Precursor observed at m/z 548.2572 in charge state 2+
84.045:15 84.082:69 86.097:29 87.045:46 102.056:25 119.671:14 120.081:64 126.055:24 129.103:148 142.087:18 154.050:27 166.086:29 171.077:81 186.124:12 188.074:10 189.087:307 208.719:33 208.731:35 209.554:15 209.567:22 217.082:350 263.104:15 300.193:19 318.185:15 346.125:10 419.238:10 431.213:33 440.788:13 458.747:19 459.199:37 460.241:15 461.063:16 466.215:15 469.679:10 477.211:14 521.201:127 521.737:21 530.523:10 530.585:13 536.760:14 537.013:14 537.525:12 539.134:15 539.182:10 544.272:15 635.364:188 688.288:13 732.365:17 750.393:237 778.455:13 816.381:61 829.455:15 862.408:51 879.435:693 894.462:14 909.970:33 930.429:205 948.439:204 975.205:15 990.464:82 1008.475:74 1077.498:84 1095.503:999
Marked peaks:
m/z 166.086: y(1) +F
m/z 635.364: y(5)
m/z 318.185: y(5)^2
m/z 750.393: y(6) +D
m/z 879.435: y(7) +E
m/z 1008.475: y(8) +E
m/z 217.082: b(2) +SE
m/z 346.125: b(3) +E
m/z 688.288: b(6) +DAR
m/z 816.381: b(7) +K
m/z 930.429: b(8) +N
m/z 263.104: y(2)-NH3
m/z 862.408: y(7)-NH3
m/z 431.213: y(7)-H2O^2
m/z 990.464: y(8)-H2O
m/z 189.087: a(2)
m/z 1095.503: p
m/z 84.045: immonium E-H2O
m/z 84.082: immonium K-NH3
m/z 102.056: immonium E
m/z 120.081: immonium F
Top hit: SEEDARKNF (99%)
Calculated monoisotopic mass: 1094.4993 Da
Backbone bonds with an ion: 7 of 8
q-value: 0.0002
Species: Homo sapiens
Measured neutral mass: 1094.500 Da
Stretches of unproven order: A5-R6

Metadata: Source species: Homo sapiens. Experimental condition: material: lung tumor tissue; clinical group: non-small cell lung carcinoma; extract: MHC class I immunoprecipitation (W6/32), eluted peptides. Protease: none. The mass spectrometer was orbitrap.